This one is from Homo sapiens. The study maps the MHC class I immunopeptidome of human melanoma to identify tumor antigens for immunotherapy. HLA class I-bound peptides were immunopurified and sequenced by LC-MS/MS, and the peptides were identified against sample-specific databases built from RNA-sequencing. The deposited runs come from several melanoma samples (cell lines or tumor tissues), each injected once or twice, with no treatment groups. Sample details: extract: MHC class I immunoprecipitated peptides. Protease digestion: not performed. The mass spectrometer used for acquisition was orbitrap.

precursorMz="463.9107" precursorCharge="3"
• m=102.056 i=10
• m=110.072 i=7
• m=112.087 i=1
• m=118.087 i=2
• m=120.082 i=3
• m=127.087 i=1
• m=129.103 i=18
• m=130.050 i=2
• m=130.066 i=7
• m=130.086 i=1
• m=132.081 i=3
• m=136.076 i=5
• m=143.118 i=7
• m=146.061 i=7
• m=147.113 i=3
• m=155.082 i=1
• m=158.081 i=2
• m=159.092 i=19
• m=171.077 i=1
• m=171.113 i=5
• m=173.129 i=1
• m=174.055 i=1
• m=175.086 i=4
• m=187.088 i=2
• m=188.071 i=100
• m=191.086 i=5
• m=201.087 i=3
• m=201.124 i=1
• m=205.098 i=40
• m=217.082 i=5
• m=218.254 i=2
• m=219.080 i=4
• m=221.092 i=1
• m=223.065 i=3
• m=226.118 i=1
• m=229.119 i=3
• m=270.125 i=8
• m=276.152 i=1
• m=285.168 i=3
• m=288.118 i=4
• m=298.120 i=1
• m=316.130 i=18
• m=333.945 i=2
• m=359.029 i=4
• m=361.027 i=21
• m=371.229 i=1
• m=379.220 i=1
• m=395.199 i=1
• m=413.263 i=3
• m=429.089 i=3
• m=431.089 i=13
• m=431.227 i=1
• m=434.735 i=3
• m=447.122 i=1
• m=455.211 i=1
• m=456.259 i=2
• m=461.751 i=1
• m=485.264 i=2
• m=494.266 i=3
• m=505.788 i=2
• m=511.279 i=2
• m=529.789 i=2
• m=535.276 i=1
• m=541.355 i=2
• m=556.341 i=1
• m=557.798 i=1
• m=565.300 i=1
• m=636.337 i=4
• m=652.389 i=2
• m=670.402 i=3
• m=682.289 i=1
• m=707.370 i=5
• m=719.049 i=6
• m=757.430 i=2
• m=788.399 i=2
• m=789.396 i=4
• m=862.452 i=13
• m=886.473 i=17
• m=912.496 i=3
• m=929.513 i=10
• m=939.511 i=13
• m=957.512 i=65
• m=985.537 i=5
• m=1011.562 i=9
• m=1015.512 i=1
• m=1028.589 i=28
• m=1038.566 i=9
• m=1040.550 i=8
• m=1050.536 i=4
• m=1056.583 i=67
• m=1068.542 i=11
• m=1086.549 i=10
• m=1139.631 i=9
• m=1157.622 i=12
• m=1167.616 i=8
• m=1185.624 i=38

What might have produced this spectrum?
RQKKESEAVEW
Conf.: 0.99
Also possible: none

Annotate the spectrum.
102.056 imm. E; 112.087 imm. R-17; 143.118 int(AV-28); 159.092 imm. W; 171.113 int(AV); 187.088 y1-18; 201.087 int(EA); 201.124 int(VE-28); 205.098 y1; 217.082 int(ES); 229.119 int(VE); 285.168 b2; 288.118 int(SEA); 316.130 y2-18; 379.220 b6^2; 413.263 b3; 434.735 b7-18^2; 541.355 b4; 652.389 b5-18; 670.402 b5; 757.430 b6; 886.473 b7; 929.513 a8; 939.511 b8-18; 957.512 b8; 1028.589 a9; 1038.566 b9-18; 1056.583 b9; 1157.622 a10; 1167.616 b10-18; 1185.624 b10
Probable co-eluting peptide: M[Oxidation]AAAAFAEK (2+, m/z 463.23): 147.113 y1; 219.080 b2; 494.266 y4; 565.300 y5; 636.337 y6; 707.370 y7